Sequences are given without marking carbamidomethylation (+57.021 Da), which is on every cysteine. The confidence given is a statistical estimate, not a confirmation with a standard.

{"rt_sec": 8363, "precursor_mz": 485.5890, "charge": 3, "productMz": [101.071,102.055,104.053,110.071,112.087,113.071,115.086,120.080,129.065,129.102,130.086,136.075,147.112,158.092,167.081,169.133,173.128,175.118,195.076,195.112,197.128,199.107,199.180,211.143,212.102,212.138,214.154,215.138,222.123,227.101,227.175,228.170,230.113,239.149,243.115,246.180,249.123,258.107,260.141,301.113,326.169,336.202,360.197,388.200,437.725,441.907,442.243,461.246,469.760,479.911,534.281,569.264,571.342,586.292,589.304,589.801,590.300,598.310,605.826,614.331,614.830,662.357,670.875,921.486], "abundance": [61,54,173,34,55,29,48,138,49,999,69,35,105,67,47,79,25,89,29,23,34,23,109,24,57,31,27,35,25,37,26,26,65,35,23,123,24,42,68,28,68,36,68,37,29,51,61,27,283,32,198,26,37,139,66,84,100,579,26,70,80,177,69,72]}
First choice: MKQEPVRPEQGR
Probability correct: 99%
Runners-up: n/a
Calculated mass: 1453.7460 Da
Bond coverage: 7 of 11
Precursor neutral mass: 1453.745 Da
Residues whose order the peaks leave open: P5-R7, P8-E9, Q10-G11
Fragment ions: 175.118 is y_1 +R, 360.197 is y_3 +QG, 586.292 is y_5 +PE, 469.760 is y_8++ +PVR, 534.281 is y_9++ +E, 598.310 is y_10++ +Q, 662.357 is y_11++ +K, 441.907 is y_11+++, 260.141 is b_2 +MK, 388.200 is b_3 +Q, 158.092 is y_1-NH3, 569.264 is y_5-NH3, 921.486 is y_8-NH3, 461.246 is y_8-NH3++, 589.304 is y_10-H2O++, 589.801 is y_10-NH3++, 243.115 is b_2-NH3, 479.911 is prec-NH3+++, 169.133 is internal-PV-CO, 197.128 is internal-PV, 199.107 is internal-EP-CO, 227.101 is internal-EP, 230.113 is internal-QE-CO, 258.107 is internal-QE, 326.169 is internal-EPV, 101.071 is Q immonium, 102.055 is E immonium, 104.053 is M immonium, 112.087 is R-NH3 immonium, 442.243 is y_11+++ iso1, 590.300 is y_10-NH3++ iso1

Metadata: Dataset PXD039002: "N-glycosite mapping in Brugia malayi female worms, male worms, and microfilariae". Derived from Brugia malayi. Worm lysis in SDS/DTT, FASP trypsin digestion, optional Fbs1-GYR N-glycopeptide enrichment, PNGase F deglycosylation in 18O water; nanoLC C18 (Aurora 25 cm) 180 min gradient, Q Exactive, top-10 stepped-energy HCD, technical triplicates. The sample: material: whole worms; time: adult male; treatment: PNGase F deglycosylation in 18O water; extract: total tryptic peptides (no enrichment). Cleavage enzyme: trypsin. The mass spectrometer was Q Exactive.